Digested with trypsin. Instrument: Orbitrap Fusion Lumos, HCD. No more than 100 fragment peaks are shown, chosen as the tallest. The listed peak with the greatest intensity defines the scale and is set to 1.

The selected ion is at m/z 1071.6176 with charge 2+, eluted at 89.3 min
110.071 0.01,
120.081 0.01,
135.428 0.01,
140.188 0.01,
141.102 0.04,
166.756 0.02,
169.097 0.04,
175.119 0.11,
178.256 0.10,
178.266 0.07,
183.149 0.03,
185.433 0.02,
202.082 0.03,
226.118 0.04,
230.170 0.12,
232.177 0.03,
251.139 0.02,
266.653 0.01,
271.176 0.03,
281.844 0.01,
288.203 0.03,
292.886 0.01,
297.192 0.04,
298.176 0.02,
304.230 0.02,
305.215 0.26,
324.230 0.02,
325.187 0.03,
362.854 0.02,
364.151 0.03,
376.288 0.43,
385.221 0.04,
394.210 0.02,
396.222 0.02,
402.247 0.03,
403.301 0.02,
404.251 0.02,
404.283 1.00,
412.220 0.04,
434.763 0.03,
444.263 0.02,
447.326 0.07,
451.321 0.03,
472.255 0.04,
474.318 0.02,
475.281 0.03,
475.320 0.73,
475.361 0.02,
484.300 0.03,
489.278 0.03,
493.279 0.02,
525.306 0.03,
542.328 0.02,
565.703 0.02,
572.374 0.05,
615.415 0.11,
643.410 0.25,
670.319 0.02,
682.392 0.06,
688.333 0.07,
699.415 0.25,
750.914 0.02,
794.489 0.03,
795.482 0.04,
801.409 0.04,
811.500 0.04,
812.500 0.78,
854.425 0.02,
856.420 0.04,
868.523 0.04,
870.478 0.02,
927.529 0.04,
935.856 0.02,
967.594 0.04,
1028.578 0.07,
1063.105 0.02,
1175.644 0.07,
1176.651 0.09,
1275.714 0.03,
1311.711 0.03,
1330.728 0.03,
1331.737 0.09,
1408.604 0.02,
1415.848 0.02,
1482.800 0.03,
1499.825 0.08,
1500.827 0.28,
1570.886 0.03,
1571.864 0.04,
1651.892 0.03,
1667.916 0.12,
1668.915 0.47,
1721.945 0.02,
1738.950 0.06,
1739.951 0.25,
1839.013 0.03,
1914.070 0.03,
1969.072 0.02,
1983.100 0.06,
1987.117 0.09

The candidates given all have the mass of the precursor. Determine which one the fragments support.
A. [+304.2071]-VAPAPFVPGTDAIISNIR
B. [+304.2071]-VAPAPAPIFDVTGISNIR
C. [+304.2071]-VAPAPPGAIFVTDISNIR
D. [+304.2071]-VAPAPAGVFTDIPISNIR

D
Matching the b and y ions to the spectrum gives 12 for A, 14 for B, 12 for C and 21 for D.

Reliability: 99%
Peak annotations:
- imm(F), 120.081
- internal-AP-CO, 141.102
- internal-AP, 169.097
- y1, 175.119
- internal-SN, 202.082
- internal-PAG, 226.118
- y2-NH3, 271.176
- y2, 288.203
- internal-PIS, 298.176
- intact tag, 305.215
- internal-IPI, 324.230
- internal-PAGV, 325.187
- internal-FTD, 364.151
- a1, 376.288
- y3-NH3, 385.221
- internal-PAPAG, 394.210
- y3, 402.247
- b1, 404.283
- internal-PISN, 412.220
- a2, 447.326
- y4-NH3, 472.255
- b2, 475.320
- y4, 489.278
- internal-PAPAGV, 493.279
- internal-PISNI, 525.306
- b3, 572.374
- a4, 615.415
- b4, 643.410
- y6-NH3, 682.392
- y6, 699.415
- y7-H2O, 794.489
- b6, 811.500
- y7, 812.500
- b7, 868.523
- y8, 927.529
- b8, 967.594
- y9, 1028.578
- precursor-NH3²⁺, 1063.105
- y10, 1175.644
- y10 13C, 1176.651
- b11, 1330.728
- y12, 1331.737
- y14-NH3, 1482.800
- y14, 1499.825
- y16, 1667.916
- y17, 1738.950